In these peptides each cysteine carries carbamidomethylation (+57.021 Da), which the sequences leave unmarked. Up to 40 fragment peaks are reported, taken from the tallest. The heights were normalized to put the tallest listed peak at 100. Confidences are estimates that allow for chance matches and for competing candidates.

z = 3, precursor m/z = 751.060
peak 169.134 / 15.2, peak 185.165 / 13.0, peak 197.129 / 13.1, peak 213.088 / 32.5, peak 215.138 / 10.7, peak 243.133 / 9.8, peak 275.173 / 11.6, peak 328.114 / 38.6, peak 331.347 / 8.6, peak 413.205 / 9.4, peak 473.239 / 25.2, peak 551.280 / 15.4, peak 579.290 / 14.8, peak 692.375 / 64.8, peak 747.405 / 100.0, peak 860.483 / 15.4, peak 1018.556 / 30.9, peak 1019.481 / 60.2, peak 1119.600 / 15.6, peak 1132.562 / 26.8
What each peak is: 747.405 y7 | 692.375 b6 | 1019.481 b9 | 328.114 int. PDD | 213.088 int. PD | 1018.556 y10 | 1132.562 b10 | 473.239 int. PVFE | 1119.600 y11 | 551.280 y5 | 860.483 y8 | 169.134 int. PV-CO | 579.290 b5 | 197.129 int. PV | 275.173 y3 | 215.138 a2 | 243.133 b2
Best hit: LEAHQLPDDITSALPVFEAGK [very high, 99%]
Modified residues: none | Elemental formula: C101H159N25O33 | Intensity explained: 94% | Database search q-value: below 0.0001 | Residues whose order the peaks leave open: L1-E2, A3-Q5, P7-D9, S12-A13, P15-V16, F17-E18, A19-K21

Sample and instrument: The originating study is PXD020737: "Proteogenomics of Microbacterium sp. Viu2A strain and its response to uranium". The specimen is from Microbacterium sp. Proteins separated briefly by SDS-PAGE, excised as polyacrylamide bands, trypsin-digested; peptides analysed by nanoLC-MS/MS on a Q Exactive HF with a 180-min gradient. Sample details: strain: Viu2A. For digestion, trypsin was used. MS/MS acquired on Q Exactive HF.